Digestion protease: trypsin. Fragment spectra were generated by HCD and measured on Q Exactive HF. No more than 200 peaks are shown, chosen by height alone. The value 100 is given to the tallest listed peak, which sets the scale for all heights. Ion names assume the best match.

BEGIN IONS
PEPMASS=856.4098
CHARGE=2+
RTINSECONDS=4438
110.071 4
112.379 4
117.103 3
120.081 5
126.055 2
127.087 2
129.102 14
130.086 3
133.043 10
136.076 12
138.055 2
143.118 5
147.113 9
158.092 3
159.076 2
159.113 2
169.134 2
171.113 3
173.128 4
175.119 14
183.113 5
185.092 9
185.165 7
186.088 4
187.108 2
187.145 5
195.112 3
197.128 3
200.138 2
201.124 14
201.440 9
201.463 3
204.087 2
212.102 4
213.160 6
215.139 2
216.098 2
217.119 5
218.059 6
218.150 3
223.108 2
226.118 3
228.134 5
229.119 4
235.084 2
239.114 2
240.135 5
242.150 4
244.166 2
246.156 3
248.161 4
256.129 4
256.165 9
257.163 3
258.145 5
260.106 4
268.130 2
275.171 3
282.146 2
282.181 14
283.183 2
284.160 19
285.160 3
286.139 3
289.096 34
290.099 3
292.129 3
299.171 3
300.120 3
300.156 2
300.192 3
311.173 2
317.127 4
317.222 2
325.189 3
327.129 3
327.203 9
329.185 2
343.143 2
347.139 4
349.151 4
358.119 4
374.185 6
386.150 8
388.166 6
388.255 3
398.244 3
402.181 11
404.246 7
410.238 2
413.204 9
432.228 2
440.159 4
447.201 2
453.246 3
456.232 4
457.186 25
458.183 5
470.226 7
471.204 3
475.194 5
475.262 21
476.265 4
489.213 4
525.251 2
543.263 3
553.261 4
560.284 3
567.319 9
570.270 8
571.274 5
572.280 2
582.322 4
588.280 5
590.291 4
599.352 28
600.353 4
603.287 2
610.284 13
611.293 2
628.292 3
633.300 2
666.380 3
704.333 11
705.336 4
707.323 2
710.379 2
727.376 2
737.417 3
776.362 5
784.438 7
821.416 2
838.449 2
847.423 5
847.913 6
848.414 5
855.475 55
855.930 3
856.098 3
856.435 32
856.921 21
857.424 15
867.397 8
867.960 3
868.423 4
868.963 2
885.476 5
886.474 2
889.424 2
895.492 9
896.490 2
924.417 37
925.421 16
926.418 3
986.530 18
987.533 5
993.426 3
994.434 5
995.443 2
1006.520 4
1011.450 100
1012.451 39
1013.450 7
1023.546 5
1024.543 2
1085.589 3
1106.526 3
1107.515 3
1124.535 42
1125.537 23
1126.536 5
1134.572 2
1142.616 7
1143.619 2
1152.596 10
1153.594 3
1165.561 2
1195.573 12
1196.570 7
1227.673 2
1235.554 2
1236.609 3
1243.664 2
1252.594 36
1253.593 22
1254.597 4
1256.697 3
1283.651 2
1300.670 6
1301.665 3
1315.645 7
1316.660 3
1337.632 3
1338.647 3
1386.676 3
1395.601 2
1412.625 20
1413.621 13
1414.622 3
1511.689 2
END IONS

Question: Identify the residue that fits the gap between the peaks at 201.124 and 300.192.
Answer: For a gap of 99.068, the match is valine (V), with residue mass 99.068.

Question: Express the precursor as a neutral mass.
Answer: Mass (neutral) 1710.805 Da, computed as (m/z − 1.00728) × 2.

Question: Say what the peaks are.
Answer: y1 +R at 175.119, y2 +A at 246.156, y5 +ASA at 475.262, y6 +D at 590.291, y7 +N at 704.333, y8 +Y at 867.397, y9 +G at 924.417, y10 +S at 1011.450, y11 +I at 1124.535, y12 +A at 1195.573, y13 +G at 1252.594, y14 +C(+57.02) at 1412.625, y15 +V at 1511.689, b2 +IS at 201.124, b3 +V at 300.192, b6 +C(+57.02)GA at 588.280, y1-NH3 at 158.092, y11-H2O at 1106.526, y11-NH3 at 1107.515, b2-H2O at 183.113, b3-H2O at 282.181, b6-H2O at 570.270, a2 at 173.128, a6 at 560.284, AS internal at 159.076, SV-CO internal at 159.113, SV internal at 187.108, C(+57.02)G internal at 218.059, ISG-H2O internal at 240.135, GAI internal at 242.150, ISG internal at 258.145, VC(+57.02) internal at 260.106, C(+57.02)GA internal at 289.096, VC(+57.02)G internal at 317.127, GAIS internal at 329.185, SVC(+57.02) internal at 347.139, VC(+57.02)GA internal at 388.166, C(+57.02)GAI internal at 402.181, immonium C(cam) at 133.043, immonium Y at 136.076, b3-H2O isotope at 283.183, C(+57.02)GA internal isotope at 290.099, y5 isotope at 476.265, b6-H2O isotope at 571.274, b6-H2O 2nd isotope at 572.280, y7 isotope at 705.336, y9 isotope at 925.421, y9 2nd isotope at 926.418, y10 isotope at 1012.451, y10 2nd isotope at 1013.450, y11 isotope at 1125.537, y11 2nd isotope at 1126.536, y12 isotope at 1196.570, y13 isotope at 1253.593, y13 2nd isotope at 1254.597, y14 isotope at 1413.621, y14 2nd isotope at 1414.622

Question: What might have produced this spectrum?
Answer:
* ISVC(+57.02)GAISGYNDASAAR (confidence 0.99)

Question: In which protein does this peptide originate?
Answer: Prostaglandin reductase 1 (GEV33_003442, A0A8J6LFB8), residues 980 to 996.

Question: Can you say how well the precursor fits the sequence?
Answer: Computed m/z 856.4070, giving +3.2 ppm error.